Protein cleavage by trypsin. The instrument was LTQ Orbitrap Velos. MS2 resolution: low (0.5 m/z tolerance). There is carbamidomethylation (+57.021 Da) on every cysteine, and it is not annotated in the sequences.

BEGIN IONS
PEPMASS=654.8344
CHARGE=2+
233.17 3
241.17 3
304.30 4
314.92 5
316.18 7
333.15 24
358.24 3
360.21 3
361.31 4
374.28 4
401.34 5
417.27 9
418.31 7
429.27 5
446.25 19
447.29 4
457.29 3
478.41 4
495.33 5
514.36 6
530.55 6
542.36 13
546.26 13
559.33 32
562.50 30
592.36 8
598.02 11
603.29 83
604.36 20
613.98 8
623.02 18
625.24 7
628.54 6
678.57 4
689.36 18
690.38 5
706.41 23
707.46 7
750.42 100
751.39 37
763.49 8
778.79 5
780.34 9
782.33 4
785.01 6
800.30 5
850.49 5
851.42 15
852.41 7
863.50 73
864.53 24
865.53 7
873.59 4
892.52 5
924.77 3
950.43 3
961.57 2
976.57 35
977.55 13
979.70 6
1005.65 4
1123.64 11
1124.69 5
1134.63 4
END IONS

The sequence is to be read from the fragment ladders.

Given a precursor m/z of 654.8344 and a charge of 2+, the neutral mass equals 1307.654 Da.

Series: y; read from: C-terminus; start: water plus a proton (19.018):
y2 304.30: +285.28 = perhaps E + R, or V + W (order unknown)
y3 417.27: +112.97 = L/I
y4 546.26: +128.99 = E
y5 603.29: +57.03 = G
y6 750.42: +147.13 = F
y7 863.50: +113.08 = L/I
y8 976.57: +113.07 = L/I
y9 1123.64: +147.07 = maybe F, or M(+15.99)
From: last y ion; to: whole peptide (MH+); difference: 185.02 = perhaps A + N, or G + K/Q (order unknown)

b ladder, starting at 1.007 for a proton, read from the N-terminus:
b 333.15: +332.14 = residues not identified by this step
b 446.25: +113.10 = L/I
b 559.33: +113.08 = L/I
b 706.41: +147.08 = F
b 763.49: +57.08 = G
b 892.52: +129.03 = E
b 1005.65: +113.13 = L/I
b 1134.63: +128.98 = E
Going from the last b ion to the whole peptide (MH+ minus water): 156.02 = R

These singly charged ions give only part of the sequence: [gap 185.02][gap 147.07]LLFGELER. Each L may be isoleucine.

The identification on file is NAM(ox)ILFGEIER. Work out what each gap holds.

- NA: calculated 185.080, observed 185.02
- M(ox): calculated 147.035, observed 147.07
The whole peptide comes to 1307.654 Da, against 1307.654 measured.

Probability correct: 0.99
Marked peaks: y_2 at 304.30, b_3-NH3 at 316.18, b_3 at 333.15, y_3 at 417.27, b_4-NH3 at 429.27, b_4 at 446.25, b_4 isotope at 447.29, b_5-NH3 at 542.36, y_4 at 546.26, b_5 at 559.33, y_9++ at 562.50, y_10++ at 598.02, y_5 at 603.29, y_5 isotope at 604.36, b_6-NH3 at 689.36, b_6-NH3 isotope at 690.38, b_6 at 706.41, b_6 isotope at 707.46, y_6 at 750.42, y_6 isotope at 751.39, b_7 at 763.49, y_7 at 863.50, y_7 isotope at 864.53, b_8 at 892.52, y_8 at 976.57, y_8 isotope at 977.55, b_9 at 1005.65, y_9 at 1123.64, y_9 isotope at 1124.69, b_10 at 1134.63